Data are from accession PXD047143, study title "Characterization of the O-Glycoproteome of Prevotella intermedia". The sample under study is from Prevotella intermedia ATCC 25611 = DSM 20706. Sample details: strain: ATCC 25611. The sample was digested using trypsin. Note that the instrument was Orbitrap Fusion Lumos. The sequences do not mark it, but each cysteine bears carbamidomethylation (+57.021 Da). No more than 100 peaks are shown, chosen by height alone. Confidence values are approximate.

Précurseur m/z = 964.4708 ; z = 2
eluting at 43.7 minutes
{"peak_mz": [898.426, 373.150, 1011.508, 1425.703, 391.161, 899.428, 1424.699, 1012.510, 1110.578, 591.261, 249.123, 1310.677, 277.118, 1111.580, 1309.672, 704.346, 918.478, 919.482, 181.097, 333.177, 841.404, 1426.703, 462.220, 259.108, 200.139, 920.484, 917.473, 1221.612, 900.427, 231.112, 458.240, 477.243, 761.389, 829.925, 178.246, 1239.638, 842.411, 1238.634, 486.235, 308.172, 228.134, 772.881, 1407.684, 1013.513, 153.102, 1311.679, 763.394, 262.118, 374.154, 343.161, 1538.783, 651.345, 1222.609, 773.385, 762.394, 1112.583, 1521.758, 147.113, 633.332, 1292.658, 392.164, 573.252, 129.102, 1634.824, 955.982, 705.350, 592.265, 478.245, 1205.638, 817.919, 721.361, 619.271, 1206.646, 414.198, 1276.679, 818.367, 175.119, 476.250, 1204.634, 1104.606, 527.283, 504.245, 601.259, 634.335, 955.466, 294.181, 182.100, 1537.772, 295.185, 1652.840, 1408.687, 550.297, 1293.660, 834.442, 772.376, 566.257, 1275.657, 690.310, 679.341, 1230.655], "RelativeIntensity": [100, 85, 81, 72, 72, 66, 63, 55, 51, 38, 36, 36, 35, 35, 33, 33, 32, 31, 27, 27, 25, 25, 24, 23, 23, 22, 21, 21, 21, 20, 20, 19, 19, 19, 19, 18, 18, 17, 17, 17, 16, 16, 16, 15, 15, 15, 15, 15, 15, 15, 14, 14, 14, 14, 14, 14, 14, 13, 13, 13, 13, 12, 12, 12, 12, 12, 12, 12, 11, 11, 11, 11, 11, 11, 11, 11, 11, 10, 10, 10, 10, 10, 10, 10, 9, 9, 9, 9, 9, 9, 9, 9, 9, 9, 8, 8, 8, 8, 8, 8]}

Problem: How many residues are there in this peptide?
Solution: Residues: 17.

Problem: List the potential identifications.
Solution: EFNIDAQVIGHIEEGEK (prob. 99%)

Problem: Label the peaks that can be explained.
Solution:
129.102	y1-H2O
147.113	y1
200.139	internal-NI-CO
228.134	internal-NI
249.123	a2
259.108	b2-H2O
262.118	internal-FN
277.118	b2
308.172	internal-IGH
333.177	y3
343.161	internal-NID
373.150	b3-H2O
374.154	b3-H2O 13C
391.161	b3
392.164	b3 13C
414.198	internal-NIDA
462.220	y4
476.250	a4
486.235	b4-H2O
504.245	b4
573.252	y5-H2O
591.261	y5
592.265	y5 13C
601.259	b5-H2O
619.271	b5
690.310	b6
704.346	y6
705.350	y6 13C
818.367	b7
841.404	y7
842.411	y7 13C
898.426	y8
899.428	y8 13C
900.427	y8 13C2
955.466	prec-H2O^2+
1011.508	y9
1012.510	y9 13C
1013.513	y9 13C2
1110.578	y10
1111.580	y10 13C
1112.583	y10 13C2
1221.612	y11-NH3
1222.609	y11-NH3 13C
1238.634	y11
1239.638	y11 13C
1292.658	y12-NH3
1293.660	y12-NH3 13C
1309.672	y12
1310.677	y12 13C
1311.679	y12 13C2
1407.684	y13-NH3
1408.687	y13-NH3 13C
1424.699	y13
1425.703	y13 13C
1426.703	y13 13C2
1537.772	y14
1538.783	y14 13C